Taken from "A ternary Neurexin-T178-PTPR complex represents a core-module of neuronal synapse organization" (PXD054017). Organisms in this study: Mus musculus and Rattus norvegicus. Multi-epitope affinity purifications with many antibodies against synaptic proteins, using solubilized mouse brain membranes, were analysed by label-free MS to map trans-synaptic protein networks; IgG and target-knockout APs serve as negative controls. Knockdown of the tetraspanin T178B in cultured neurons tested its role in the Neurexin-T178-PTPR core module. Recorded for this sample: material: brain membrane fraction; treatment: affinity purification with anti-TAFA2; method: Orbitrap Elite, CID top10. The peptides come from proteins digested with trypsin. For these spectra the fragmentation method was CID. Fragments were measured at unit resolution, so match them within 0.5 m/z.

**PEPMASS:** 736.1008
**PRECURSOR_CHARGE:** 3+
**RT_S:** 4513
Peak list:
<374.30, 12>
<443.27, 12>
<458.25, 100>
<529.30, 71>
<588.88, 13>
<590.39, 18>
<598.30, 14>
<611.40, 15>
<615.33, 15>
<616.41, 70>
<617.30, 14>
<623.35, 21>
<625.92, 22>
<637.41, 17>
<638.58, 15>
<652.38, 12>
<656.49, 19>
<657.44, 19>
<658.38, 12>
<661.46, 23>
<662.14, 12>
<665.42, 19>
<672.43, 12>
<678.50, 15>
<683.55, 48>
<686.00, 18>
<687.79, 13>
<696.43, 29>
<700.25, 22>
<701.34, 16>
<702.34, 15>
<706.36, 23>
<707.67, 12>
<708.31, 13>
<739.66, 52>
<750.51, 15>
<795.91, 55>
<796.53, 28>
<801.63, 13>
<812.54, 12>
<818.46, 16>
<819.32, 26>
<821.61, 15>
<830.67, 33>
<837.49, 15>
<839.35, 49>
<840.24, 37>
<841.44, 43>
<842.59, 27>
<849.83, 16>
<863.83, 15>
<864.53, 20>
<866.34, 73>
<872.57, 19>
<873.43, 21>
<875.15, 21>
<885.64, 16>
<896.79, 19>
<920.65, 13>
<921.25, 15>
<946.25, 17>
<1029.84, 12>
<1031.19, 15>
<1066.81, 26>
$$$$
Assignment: MALVLEALPQIAAK[Formyl]ISAPLTK
Reliability: good
Modifications: formylation on K14; Molecular formula: C101H176N24O28S; Theoretical neutral mass: 2205.2807 Da; Error: -0.0 ppm
Fragment matches: 458.25 (y4), 529.30 (y5 +A), 616.41 (y6 +S), 885.64 (y8 +K[Formyl]I), 683.55 (y13^2+), 896.79 (y17^2+), 946.25 (y18^2+ +V), 841.44 (b8), 590.39 (b11^2+ +PQI), 661.46 (b13^2+ +AA), 739.66 (b14^2+ +K[Formyl]), 795.91 (b15^2+ +I), 839.35 (b16^2+ +S), 875.15 (b17^2+ +A), 830.67 (b16-H2O^2+), 598.30 (y6-H2O or y17^3+), 625.92 (b12^2+ or y12-H2O^2+), 617.30 (y6 isotope), 842.59 (b8 isotope)